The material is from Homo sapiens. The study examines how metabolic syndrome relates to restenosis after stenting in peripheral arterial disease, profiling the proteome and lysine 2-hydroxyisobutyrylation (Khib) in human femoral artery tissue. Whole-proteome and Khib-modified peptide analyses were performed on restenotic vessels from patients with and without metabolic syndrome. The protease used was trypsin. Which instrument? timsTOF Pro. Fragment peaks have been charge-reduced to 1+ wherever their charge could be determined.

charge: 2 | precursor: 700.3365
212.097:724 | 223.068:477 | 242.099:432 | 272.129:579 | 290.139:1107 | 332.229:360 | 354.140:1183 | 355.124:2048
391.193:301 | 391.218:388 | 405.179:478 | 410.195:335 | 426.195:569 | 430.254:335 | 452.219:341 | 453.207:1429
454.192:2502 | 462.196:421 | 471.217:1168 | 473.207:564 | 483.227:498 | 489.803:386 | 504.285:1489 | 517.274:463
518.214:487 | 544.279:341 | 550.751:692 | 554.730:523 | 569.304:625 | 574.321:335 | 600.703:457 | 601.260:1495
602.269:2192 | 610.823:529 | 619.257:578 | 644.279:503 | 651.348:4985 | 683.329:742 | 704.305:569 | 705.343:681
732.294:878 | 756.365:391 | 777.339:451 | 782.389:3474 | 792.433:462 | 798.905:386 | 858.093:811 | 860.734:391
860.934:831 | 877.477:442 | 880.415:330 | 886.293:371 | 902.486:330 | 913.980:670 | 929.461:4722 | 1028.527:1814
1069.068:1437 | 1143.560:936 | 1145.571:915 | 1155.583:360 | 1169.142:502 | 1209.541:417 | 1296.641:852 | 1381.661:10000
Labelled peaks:
391.193: y3
504.285: y4
651.348: y5
782.389: y6
929.461: y7
1028.527: y8
1143.560: y9
471.217: b4
354.140: b3-H2O
355.124: b3-NH3
453.207: b4-H2O
454.192: b4-NH3
601.260: b5-NH3
732.294: b6-NH3
Candidate: QQDVFMFLTN[+0.9840]R (confidence 98%)
PTMs: deamidation on N10
Monoisotopic mass: 1398.6602 Da
Explained intensity: 43%
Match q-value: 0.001
From protein: Procollagen-lysine,2-oxoglutarate 5-dioxygenase 1 (PLOD1, Q02809)
Organism: Homo sapiens
Measured neutral mass: 1398.658 Da
Order not fixed by the main ion series: T9-R11